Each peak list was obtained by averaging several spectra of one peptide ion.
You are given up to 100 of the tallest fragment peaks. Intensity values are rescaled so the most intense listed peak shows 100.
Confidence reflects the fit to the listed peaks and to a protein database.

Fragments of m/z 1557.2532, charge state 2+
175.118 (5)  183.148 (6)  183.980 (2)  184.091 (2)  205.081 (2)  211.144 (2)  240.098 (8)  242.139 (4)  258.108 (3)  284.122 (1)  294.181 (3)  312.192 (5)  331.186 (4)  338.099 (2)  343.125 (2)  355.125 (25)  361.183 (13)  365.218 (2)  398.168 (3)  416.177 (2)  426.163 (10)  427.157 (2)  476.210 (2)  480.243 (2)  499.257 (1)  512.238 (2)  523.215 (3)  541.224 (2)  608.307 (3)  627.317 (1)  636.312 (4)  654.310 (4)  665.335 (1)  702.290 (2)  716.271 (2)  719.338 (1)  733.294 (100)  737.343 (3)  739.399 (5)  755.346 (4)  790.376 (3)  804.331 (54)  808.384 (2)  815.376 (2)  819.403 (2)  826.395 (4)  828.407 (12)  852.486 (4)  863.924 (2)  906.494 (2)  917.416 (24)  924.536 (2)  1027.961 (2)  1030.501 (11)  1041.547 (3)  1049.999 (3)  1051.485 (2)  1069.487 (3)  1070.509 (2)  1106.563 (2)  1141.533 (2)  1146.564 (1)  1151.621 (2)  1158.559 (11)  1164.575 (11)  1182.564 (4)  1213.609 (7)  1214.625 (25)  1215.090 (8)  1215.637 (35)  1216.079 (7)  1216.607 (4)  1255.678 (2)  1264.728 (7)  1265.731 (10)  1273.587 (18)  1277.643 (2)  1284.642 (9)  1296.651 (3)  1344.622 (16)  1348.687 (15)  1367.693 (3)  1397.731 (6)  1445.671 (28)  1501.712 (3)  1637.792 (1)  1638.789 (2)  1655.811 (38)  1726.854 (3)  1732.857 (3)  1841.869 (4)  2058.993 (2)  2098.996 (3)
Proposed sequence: KNQLEVM(+15.99)REQDAPITADQLLAPC(+57.02)DGER, 0.99
Mods: oxidation on M7 and carbamidomethylation on C23
Chemical formula: C128H213N39O47S2
Calculated mass: 3112.4917 Da
Explained intensity: 56%
Source protein: Malate synthase A (aceB, P08997)
Position in protein: 387-413
Taxon: Escherichia coli
Order taken from the database: K1-R8, E9-Q10, P13-I14, P22-C23, G25-E26
Assigned peaks: 733.294 = y6, 804.331 = y7, 1655.811 = y15, 1445.671 = y13, 917.416 = y8, 1273.587 = y11, 1344.622 = y12, 361.183 = y3, 828.407 = y15^2+, 1030.501 = y9, 1158.559 = y10, 240.098 = internal-EQ-H2O, 183.148 = internal-PI-CO, 175.118 = y1, 312.192 = internal-PIT, 1841.869 = y17, 1726.854 = y16, 258.108 = internal-EQ, 294.181 = internal-PIT-H2O, 1049.999 = y19^2+, 211.144 = internal-PI, 1141.533 = y10-NH3, 416.177 = internal-TADQ, 863.924 = y16^2+, 476.210 = y4, 819.403 = y15-H2O^2+, 1638.789 = y15-NH3, 716.271 = y6-NH3, 1637.792 = y15-H2O, 284.122 = internal-DAP

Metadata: The sample under study is from Escherichia coli. The fragmentation method was HCD.